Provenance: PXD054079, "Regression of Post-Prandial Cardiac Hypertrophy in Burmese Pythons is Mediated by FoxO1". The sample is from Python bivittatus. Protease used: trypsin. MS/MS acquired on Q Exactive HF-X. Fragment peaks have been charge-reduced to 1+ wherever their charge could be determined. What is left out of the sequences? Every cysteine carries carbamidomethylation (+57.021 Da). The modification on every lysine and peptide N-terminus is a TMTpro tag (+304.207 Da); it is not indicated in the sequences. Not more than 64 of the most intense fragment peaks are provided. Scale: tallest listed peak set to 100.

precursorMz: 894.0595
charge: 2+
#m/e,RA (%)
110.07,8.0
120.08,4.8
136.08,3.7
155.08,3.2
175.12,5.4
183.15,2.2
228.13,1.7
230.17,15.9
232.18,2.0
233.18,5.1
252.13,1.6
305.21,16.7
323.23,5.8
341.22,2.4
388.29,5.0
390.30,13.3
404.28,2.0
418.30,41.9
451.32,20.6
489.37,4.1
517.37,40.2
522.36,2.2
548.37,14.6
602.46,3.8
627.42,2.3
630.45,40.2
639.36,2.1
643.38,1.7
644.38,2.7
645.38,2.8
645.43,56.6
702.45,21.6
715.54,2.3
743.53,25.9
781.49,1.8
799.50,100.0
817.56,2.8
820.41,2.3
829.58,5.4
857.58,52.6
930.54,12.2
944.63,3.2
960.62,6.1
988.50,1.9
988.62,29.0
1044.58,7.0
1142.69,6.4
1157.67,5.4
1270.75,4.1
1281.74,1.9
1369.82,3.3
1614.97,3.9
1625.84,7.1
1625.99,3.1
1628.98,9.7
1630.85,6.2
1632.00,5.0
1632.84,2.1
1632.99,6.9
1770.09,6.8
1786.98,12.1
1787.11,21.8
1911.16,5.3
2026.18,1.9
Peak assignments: y5 at 799.50; y3 at 645.43; b5 at 857.58; b1 at 418.30; b2 at 517.37; b3 at 630.45; b6 at 988.62; b4 at 743.53; precursor at 1787.11; y4 at 702.45; y1 at 451.32; cleaved tag at 305.21; y2 at 548.37; a1 at 390.30; y6 at 930.54; y7 at 1044.58; b8 at 1142.69; a6 at 960.62; y8 at 1157.67; a5 at 829.58; y9 at 1270.75; a2 at 489.37; a3 at 602.46; y10 at 1369.82; internal-PG at 155.08; internal-LLN at 341.22; y3-18 at 627.42; a4 at 715.54; internal-LN at 228.13; internal-PGP at 252.13
Interpretation: LVLLNMPGPPK, 0.99
Chemical formula: C71[13C]14H145N15[15N]4O19S
Calculated mass: 1786.1036 Da
Error: +0.5 ppm
Share of listed intensity explained: 78%
Bonds covered: 10 of 10
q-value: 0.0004